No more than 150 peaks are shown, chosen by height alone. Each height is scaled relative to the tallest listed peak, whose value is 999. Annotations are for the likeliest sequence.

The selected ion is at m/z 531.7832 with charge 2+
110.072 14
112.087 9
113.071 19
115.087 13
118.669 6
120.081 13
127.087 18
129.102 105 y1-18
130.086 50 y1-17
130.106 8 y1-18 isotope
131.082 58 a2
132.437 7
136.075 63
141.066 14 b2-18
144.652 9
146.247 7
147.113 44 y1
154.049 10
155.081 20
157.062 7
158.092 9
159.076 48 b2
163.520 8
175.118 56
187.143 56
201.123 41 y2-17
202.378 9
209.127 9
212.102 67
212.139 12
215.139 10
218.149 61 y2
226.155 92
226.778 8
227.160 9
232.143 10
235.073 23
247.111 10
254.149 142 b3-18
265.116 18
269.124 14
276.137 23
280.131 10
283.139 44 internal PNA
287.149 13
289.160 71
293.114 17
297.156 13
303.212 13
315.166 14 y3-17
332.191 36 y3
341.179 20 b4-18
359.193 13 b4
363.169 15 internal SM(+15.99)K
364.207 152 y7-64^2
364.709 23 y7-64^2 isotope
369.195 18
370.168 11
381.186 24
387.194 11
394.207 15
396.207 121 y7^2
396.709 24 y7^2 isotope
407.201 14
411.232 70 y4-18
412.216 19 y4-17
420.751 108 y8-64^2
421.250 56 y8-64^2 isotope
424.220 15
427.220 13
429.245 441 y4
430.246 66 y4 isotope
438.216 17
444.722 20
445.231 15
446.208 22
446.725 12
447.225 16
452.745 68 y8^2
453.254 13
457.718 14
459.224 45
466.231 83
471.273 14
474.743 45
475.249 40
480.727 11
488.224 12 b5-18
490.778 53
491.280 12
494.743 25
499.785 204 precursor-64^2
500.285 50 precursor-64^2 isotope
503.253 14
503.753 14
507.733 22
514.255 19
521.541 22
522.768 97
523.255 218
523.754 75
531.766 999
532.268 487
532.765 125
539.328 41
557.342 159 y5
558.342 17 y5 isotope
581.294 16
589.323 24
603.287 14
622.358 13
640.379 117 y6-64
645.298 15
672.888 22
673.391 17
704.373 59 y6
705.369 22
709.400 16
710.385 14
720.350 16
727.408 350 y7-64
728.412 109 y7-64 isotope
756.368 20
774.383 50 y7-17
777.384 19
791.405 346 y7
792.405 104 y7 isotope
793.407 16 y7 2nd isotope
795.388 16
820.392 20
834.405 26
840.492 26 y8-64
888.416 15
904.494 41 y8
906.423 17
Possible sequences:
1. GTISM(+15.99)KPNAK (confidence 0.99)
Modified residues: oxidation on M5; Elemental formula: C44H79N13O15S; Theoretical neutral mass: 1061.5539 Da; Error: -2.0 ppm; Species: Homo sapiens; Precursor neutral mass: 1061.552 Da

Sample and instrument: Material from Homo sapiens was analysed. The experiment used HCD for fragmentation.